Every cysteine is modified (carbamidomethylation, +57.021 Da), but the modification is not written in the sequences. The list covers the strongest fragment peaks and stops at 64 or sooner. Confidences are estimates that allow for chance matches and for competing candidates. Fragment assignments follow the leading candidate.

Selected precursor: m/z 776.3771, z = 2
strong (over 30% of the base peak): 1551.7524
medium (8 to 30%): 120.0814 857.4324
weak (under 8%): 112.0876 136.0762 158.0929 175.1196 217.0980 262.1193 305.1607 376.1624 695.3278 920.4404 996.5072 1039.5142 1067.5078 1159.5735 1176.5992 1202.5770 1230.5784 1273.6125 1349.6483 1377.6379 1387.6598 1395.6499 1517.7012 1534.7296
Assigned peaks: 175.1196 is y1, 857.4324 is y6, 1176.5992 is y8, 262.1193 is b2, 376.1624 is b3, 695.3278 is b5, 920.4404 is b7, 1067.5078 is b8, 1230.5784 is b9, 1377.6379 is b10, 158.0929 is y1-NH3, 305.1607 is y2-NH3, 996.5072 is y7-NH3, 1159.5735 is y8-NH3, 1273.6125 is y9-NH3, 1387.6598 is y10-NH3, 1039.5142 is a8, 1202.5770 is a9, 1349.6483 is a10, 1551.7524 is precursor, 112.0876 is immonium R-NH3, 120.0814 is immonium F, 136.0762 is immonium Y
Best match: FNNYRPQFYFR [99%]
Mods: none; Elemental formula: C75H98N20O17; Matched intensity: 95%; Backbone bonds with an ion: 7 of 10; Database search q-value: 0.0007; Source protein: Elongation factor Tu (tuf2, A0ABY3Z539); Location: 327-337; Protein's organism: Streptomyces rimosus; Neutral mass: 1550.740 Da

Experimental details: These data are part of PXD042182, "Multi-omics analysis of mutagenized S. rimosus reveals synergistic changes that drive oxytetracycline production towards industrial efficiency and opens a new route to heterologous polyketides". In terms of species, the sample is from Streptomyces rimosus subsp. rimosus. Conditions of this sample: material: cells. The protease used was trypsin. The instrument used was Q Exactive HF. Note that fragments of known charge are reported as if singly charged.